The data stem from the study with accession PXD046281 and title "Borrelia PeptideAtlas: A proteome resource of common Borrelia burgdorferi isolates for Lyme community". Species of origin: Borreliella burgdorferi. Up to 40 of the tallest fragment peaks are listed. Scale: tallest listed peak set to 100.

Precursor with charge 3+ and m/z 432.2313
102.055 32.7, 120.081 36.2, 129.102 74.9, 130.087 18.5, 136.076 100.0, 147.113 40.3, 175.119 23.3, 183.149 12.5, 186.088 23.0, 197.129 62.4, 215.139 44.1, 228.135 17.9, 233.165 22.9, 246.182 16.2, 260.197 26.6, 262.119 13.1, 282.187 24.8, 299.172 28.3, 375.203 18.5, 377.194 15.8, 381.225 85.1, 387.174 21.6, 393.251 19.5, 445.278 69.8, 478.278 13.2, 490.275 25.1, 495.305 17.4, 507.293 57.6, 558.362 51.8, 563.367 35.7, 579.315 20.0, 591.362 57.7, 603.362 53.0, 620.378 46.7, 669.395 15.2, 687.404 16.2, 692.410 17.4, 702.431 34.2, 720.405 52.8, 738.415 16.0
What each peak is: {"102.055": "immonium E", "136.076": "immonium Y", "175.119": "y(1)", "377.194": "y(2)", "490.275": "y(3)", "603.362": "y(4)", "702.431": "y(5)"}
Hits:
1) YGEDKVLIW[+15.9949]R: 99%
Monoisotopic mass: 1293.6717 Da; Explained intensity: 21%; Bond coverage: 5 of 9; Measured neutral mass: 1293.672 Da; Residues whose order the peaks leave open: Y1-K5